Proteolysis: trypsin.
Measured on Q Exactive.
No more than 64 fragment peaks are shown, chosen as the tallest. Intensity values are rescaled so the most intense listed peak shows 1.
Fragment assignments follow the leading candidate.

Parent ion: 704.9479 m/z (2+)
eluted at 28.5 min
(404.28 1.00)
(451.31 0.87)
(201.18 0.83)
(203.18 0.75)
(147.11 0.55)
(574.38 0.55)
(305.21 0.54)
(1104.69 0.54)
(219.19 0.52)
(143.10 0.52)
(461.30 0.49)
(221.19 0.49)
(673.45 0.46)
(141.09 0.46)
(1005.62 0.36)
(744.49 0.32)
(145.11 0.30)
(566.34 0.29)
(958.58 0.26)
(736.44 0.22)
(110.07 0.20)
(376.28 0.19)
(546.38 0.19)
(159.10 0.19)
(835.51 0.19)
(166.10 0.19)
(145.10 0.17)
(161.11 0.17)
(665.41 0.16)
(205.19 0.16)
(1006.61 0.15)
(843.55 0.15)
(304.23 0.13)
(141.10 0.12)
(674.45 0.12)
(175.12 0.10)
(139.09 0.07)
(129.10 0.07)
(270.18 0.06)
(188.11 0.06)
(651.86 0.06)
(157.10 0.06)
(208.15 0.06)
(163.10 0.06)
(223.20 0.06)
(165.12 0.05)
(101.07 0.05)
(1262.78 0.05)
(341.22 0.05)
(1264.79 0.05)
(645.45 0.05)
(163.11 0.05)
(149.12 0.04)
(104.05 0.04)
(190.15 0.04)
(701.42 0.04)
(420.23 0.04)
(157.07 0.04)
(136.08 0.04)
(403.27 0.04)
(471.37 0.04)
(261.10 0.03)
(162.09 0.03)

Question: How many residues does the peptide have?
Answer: Length: 8 residues.

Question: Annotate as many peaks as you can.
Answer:
305.21 → intact tag
376.28 → a1+
404.28 → b1+
451.31 → y1+
461.30 → b2+
546.38 → a3+
566.34 → y2+
574.38 → b3+
645.45 → a4+
665.41 → y3+
673.45 → b4+
736.44 → y4+
744.49 → b5+
835.51 → y5+
843.55 → b6+
958.58 → b7+
1005.62 → y7+

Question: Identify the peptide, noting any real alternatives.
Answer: [iTRAQ8plex]-VGLVAVDK[iTRAQ8plex]
Chance of being right: 0.98